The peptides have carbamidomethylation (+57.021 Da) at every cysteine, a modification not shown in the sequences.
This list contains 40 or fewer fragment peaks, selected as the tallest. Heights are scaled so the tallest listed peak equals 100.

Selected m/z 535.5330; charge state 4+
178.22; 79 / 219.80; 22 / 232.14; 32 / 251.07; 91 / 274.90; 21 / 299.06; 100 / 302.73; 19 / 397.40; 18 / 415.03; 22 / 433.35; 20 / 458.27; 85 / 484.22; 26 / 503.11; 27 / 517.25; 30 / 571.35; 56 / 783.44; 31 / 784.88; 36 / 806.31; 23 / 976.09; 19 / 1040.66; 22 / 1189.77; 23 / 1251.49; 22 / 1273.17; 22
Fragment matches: y2 +GR 232.14; y4 +HD 484.22; y14^2 784.88; b4 458.27; b5 +I 571.35; b7 +PD 783.44
ID: RSTIIPDFIGHTFAVHDGR (90%)
Formula: C96H147N29O27
Error: +0.4 ppm
Share of listed intensity explained: 32%
Bond coverage: 5 of 18

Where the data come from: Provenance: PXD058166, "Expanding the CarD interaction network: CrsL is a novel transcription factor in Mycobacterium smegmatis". Sample: Mycolicibacterium smegmatis. The peptides come from proteins digested with trypsin. For these measurements the instrument was Orbitrap Fusion Lumos and fragmentation was done by HCD.